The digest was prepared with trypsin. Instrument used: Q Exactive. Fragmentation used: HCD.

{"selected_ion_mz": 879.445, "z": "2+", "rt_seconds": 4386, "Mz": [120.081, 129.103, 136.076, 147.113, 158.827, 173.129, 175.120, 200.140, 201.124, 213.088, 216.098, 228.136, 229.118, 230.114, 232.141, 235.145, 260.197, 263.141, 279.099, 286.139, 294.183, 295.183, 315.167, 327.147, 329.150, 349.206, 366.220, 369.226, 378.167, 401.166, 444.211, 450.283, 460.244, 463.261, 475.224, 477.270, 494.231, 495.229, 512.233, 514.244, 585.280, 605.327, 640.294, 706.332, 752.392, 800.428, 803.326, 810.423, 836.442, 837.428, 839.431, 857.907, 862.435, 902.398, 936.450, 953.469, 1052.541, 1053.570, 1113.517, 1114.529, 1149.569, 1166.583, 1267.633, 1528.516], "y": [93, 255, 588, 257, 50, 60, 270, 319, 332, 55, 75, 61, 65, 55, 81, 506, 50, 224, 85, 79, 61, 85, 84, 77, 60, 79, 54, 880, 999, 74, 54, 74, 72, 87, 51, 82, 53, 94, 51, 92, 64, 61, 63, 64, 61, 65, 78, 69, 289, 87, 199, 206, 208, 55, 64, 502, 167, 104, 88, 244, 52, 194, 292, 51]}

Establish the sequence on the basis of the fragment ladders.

A neutral mass of 1756.875 Da follows from the precursor at m/z 879.445 with charge 2+.

The y series goes from the C-terminus, and its starting value is water plus a proton (19.018):
y1 147.113: +128.095 = K
y3 349.206: +202.093 = a gap consistent with A + M, or T + T
y4 477.270: +128.064 = Q
y5 605.327: +128.057 = Q
y6 752.392: +147.065 = F
y7 839.431: +87.039 = S
y8 953.469: +114.038 = N
y9 1052.541: +99.072 = V
y10 1166.583: +114.042 = N
y11 1267.633: +101.050 = T
Mass difference, last y ion to MH+: 490.25 = a gap that this step does not resolve

We read the b series from the N-terminus, starting from a proton (1.007):
b2 263.141: +262.134 = a gap consistent with V + Y
b3 378.167: +115.026 = D
b 706.332: +328.165 = a gap that this step does not resolve

Given the precursor mass, the b ion at 378.167 and the y ion at 1267.633 break bonds that are 113.09 apart: L/I

What the steps support is [262.134]DLTNVNSFQQ[202.093]K; they leave the rest open. Leu and Ile weigh the same, so both are written L.

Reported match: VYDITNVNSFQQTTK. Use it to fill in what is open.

262.134 Da is VY, whose residues add up to 262.132.
202.093 Da is TT, whose residues add up to 202.095.
Its calculated mass is 1756.863 Da, and the precursor gives 1756.875.

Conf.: 99%
Peak identities: y1+ +K 147.113 | y3+ +TT 349.206 | y4+ +Q 477.270 | y5+ +Q 605.327 | y6+ +F 752.392 | y7+ +S 839.431 | y8+ +N 953.469 | y9+ +V 1052.541 | y10+ +N 1166.583 | y11+ +T 1267.633 | b2+ +VY 263.141 | b3+ +D 378.167 | b6+ +ITN 706.332 | y1-H2O+ 129.103 | y4-NH3+ 460.244 | y8-NH3+ 936.450 | y10-NH3+ 1149.569 | a2+ 235.145 | int DI-CO 201.124 | int TN 216.098 | int DI 229.118 | int QT 230.114 | int YD 279.099 | int TNV 315.167 | int DITN 444.211 | imm F 120.081 | imm Y 136.076